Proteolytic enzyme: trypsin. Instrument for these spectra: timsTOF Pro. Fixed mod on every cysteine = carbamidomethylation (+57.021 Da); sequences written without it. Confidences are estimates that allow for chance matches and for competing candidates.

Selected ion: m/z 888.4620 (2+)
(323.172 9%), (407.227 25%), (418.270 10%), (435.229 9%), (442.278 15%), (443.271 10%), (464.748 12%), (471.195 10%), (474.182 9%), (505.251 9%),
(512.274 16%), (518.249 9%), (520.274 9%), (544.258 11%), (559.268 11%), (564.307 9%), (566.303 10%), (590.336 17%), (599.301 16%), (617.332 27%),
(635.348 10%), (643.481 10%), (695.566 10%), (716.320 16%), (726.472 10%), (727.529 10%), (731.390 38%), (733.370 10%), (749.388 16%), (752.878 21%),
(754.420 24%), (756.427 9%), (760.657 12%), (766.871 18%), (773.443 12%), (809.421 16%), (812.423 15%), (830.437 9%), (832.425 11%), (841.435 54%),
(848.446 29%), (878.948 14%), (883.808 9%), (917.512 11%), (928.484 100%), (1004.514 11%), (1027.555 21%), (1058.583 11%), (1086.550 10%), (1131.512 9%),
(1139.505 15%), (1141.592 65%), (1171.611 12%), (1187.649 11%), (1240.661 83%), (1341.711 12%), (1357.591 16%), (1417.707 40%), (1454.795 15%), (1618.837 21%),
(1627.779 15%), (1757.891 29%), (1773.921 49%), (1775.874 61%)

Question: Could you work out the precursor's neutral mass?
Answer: Result 1774.909 Da; calc: (m/z − 1.00728) × 2.

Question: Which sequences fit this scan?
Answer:
* ASYITVNVSSPNTPGLR	99%

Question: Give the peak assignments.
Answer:
* 442.278 = y4
* 754.420 = y7
* 928.484 = y9
* 464.748 = y9^2
* 1027.555 = y10
* 1141.592 = y11
* 1240.661 = y12
* 1341.711 = y13
* 1454.795 = y14
* 809.421 = y15^2
* 435.229 = b4
* 635.348 = b6
* 749.388 = b7
* 848.446 = b8
* 617.332 = b6-H2O
* 830.437 = b8-H2O
* 1004.514 = b10-H2O
* 407.227 = a4

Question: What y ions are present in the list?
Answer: y4, y7, y9, y10, y11, y12, y13, y14 and y15.

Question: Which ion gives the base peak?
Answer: m/z 928.484 is identified as y9, representing the last 9 residues (SSPNTPGLR), charge 1+.

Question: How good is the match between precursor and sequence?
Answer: Referenced to the computed m/z of 888.4680, the error is -6.7 ppm.

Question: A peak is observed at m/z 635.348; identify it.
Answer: m/z 635.348 = b6; the first 6 residues (ASYITV), charge 1+.